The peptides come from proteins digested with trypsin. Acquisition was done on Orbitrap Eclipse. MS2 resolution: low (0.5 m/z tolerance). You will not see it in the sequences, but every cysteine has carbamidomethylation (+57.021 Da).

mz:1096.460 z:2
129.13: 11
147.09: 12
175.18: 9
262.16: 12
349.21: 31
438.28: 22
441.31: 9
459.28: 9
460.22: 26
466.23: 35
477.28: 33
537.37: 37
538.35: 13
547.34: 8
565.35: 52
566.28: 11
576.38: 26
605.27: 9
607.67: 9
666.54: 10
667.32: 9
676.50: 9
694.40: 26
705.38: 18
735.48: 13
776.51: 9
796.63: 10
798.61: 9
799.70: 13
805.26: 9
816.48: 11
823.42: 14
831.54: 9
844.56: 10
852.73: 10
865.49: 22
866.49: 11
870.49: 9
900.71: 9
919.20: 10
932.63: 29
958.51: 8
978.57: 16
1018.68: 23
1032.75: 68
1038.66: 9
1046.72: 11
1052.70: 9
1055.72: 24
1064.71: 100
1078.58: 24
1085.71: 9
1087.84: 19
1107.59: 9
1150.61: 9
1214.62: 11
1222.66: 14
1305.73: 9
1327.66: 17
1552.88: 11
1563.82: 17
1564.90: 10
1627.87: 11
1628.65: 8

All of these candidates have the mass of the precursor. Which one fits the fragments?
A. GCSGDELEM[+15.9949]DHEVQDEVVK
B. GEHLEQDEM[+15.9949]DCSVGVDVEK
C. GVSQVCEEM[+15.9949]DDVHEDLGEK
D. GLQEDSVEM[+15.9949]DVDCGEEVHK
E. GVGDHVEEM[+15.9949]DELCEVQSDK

Best fit: E

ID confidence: 99%
Labelled peaks:
y1	147.09
y2	262.16
y3	349.21
y4	477.28
y5	576.38
y6	705.38
y7	865.49
y8	978.57
y9	1107.59
y10	1222.66
y13	1627.87
y15++	932.63
y17++	1018.68
b5	466.23
b6	565.35
b7	694.40
b8	823.42
b11	1214.62
b12	1327.66
y4-H2O	459.28
y4-NH3	460.22
b6-H2O	547.34
a5	438.28
a6	537.37
a2 or y1-H2O	129.13
y11-H2O++ or b7-H2O	676.50
b6 M+1	566.28
y7 M+1	866.49